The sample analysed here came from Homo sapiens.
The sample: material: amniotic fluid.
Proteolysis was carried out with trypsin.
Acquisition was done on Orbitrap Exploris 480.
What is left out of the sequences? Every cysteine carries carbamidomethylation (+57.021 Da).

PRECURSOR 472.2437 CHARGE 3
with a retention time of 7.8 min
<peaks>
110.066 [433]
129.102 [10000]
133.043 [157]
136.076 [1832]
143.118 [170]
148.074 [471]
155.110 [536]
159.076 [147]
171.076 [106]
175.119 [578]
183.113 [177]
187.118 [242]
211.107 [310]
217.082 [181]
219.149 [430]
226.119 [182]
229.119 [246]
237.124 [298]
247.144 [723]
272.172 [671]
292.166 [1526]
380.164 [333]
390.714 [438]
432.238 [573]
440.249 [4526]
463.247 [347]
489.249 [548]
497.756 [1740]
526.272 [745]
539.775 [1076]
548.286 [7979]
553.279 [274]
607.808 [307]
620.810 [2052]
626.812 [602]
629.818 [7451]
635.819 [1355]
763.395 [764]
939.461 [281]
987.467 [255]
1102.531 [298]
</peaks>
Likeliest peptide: no peptide assigned
Observed mass: 1413.709 Da